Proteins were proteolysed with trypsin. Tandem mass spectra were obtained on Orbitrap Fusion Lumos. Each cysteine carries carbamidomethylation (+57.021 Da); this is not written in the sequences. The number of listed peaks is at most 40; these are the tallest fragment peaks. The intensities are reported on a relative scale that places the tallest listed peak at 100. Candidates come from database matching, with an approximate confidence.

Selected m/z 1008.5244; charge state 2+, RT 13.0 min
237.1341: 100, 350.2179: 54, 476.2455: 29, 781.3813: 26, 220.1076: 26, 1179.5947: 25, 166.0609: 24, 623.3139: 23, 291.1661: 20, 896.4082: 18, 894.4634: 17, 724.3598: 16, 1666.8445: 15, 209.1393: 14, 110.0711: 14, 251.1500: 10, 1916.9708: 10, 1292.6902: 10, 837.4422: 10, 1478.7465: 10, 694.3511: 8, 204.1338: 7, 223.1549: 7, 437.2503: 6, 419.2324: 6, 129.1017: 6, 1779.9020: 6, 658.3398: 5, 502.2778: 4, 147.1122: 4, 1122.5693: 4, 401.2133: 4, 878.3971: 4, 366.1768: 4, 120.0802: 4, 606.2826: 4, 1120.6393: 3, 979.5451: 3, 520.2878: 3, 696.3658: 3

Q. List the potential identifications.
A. VHLSTGELGIIDSAFGQSGK
Posterior probability: 99%

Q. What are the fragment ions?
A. 147.1122: y1 +K; 204.1338: y2 +G; 291.1661: y3 +S; 476.2455: y5 +GQ; 623.3139: y6 +F; 694.3511: y7 +A; 781.3813: y8 +S; 896.4082: y9 +D; 1122.5693: y11 +II; 1179.5947: y12 +G; 1292.6902: y13 +L; 1478.7465: y15 +GE; 1779.9020: y18 +LST; 1916.9708: y19 +H; 237.1341: b2 +VH; 350.2179: b3 +L; 437.2503: b4 +S; 724.3598: b7 +TGE; 837.4422: b8 +L; 894.4634: b9 +G; 1120.6393: b11 +II; 129.1017: y1-H2O; 401.2133: y4-H2O; 606.2826: y6-NH3; 878.3971: y9-H2O; 520.2878: b5-H2O; 209.1393: a2; 696.3658: a7; 223.1549: internal HL-CO; 251.1500: internal HL; 110.0711: immonium H; 120.0802: immonium F

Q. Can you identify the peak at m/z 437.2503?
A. The identity of the m/z 437.2503 peak is b4: the first 4 residues (VHLS), charge 1+.